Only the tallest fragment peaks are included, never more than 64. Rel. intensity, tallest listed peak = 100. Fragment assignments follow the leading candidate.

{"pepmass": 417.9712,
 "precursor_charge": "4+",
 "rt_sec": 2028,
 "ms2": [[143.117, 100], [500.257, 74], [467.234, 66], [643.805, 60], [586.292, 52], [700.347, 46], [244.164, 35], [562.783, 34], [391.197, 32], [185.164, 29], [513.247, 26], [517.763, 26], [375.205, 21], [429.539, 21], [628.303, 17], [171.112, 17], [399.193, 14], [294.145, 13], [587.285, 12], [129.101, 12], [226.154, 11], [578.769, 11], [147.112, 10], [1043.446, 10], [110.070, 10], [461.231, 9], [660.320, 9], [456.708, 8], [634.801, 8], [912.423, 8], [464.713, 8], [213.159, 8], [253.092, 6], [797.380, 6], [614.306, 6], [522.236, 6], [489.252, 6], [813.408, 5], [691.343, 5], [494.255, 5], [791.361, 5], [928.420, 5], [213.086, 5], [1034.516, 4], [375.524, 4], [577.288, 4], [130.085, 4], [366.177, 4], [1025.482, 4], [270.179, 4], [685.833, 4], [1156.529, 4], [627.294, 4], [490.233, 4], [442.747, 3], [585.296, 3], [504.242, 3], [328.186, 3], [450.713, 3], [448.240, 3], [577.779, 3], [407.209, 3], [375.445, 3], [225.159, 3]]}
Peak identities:
y1	147.112
y2	244.164
y3	375.205
y4	490.233
y5	587.285
y5^2	294.145
y8^2	489.252
y9	1034.516
y9^2	517.763
y10^2	586.292
y10^3	391.197
y11^2	643.805
y11^3	429.539
y12^2	700.347
y12^3	467.234
y13^3	500.257
y13^4	375.445
b2	171.112
b3	270.179
y1-H2O	129.101
y1-NH3	130.085
y2-H2O	226.154
y10-H2O^2	577.288
y10-NH3^2	577.779
y11-H2O^2	634.801
y12-H2O^2	691.343
a2	143.117
int LV-CO	185.164
int PD	213.086
int LV	213.159
int DH	253.092
int VLD	328.186
int LDH	366.177
int HGPR	448.240
imm(H)	110.070
Top hit: GLVLDHGPRHPDMPK, probability 99%
Elemental formula: C73H117N23O20S
Theoretical neutral mass: 1667.8566 Da
Precursor error: -0.5 ppm
Intensity explained: 76%
Bonds covered: 11 of 14
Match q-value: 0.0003
Observed mass: 1667.856 Da
Residues whose order the peaks leave open: G1-L2, P8-H10

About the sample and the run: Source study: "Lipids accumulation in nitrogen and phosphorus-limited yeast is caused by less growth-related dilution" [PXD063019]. Organisms in this study: Yarrowia lipolytica and Rhodotorula toruloides. Conditions of this sample: strain: IFO0880; material: cells; method: label-free data-dependent acquisition, Orbitrap Fusion Lumos. Peptides were produced with trypsin as the protease. Frag. method: HCD.